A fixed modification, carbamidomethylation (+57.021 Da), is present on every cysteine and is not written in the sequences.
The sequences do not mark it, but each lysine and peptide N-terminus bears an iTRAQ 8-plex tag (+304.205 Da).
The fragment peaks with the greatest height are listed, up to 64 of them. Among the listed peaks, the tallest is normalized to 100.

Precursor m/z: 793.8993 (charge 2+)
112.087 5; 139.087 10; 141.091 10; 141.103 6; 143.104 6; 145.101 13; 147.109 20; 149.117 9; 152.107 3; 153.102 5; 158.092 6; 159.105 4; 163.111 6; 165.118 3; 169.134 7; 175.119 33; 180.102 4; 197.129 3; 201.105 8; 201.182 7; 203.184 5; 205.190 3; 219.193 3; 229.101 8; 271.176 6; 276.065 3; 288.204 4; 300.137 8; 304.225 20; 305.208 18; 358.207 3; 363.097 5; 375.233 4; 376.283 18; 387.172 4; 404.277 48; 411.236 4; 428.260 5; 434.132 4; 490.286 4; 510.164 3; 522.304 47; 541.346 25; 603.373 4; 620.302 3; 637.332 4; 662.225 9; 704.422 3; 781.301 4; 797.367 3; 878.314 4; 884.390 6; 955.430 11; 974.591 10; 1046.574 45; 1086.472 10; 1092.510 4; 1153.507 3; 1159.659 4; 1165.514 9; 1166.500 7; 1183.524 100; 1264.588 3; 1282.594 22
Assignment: VPMASCDFSIR
Est. probability: 0.99
Mods: only the fixed ones | Elemental formula: C61[13C]7H111N18[15N]O20S2 | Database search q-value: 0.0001 | Source protein: Glucosylceramidase (GBA1, A0A8C2N4S9) | Species: Capra hircus
Marked peaks:
112.087 5 "imm R-17"; 139.087 10 "?"; 141.091 10 "?"; 141.103 6 "?"; 143.104 6 "?"; 145.101 13 "?"; 147.109 20 "?"; 149.117 9 "?"; 152.107 3 "?"; 153.102 5 "?"; 158.092 6 "y1-17"; 159.105 4 "?"; 163.111 6 "?"; 165.118 3 "?"; 169.134 7 "?"; 175.119 33 "y1"; 180.102 4 "?"; 197.129 3 "?"; 201.105 8 "internal-PM-28"; 201.182 7 "?"; 203.184 5 "?"; 205.190 3 "?"; 219.193 3 "?"; 229.101 8 "internal-PM"; 271.176 6 "y2-17"; 276.065 3 "internal-CD"; 288.204 4 "y2"; 300.137 8 "internal-PMA"; 304.225 20 "?"; 305.208 18 "?"; 358.207 3 "y3-17"; 363.097 5 "internal-SCD"; 375.233 4 "y3"; 376.283 18 "a1"; 387.172 4 "internal-PMAS"; 404.277 48 "b1"; 411.236 4 "?"; 428.260 5 "?"; 434.132 4 "internal-ASCD"; 490.286 4 "?"; 510.164 3 "internal-SCDF"; 522.304 47 "y4"; 541.346 25 "?"; 603.373 4 "?"; 620.302 3 "y5-17"; 637.332 4 "y5"; 662.225 9 "internal-PMASCD"; 704.422 3 "?"; 781.301 4 "?"; 797.367 3 "y6"; 878.314 4 "?"; 884.390 6 "y7"; 955.430 11 "y8"; 974.591 10 "?"; 1046.574 45 "?"; 1086.472 10 "y9"; 1092.510 4 "?"; 1153.507 3 "?"; 1159.659 4 "?"; 1165.514 9 "y10-18"; 1166.500 7 "y10-17"; 1183.524 100 "y10"; 1264.588 3 "?"; 1282.594 22 "?"

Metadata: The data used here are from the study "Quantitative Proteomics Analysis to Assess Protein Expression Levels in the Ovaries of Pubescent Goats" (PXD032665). The sample originates from Capra hircus. Recorded for this sample: strain: Anhui white goat; material: ovary; itraq mix: prepubertal and pubertal ovaries. Proteolysis: trypsin. Spectra from Q Exactive HF.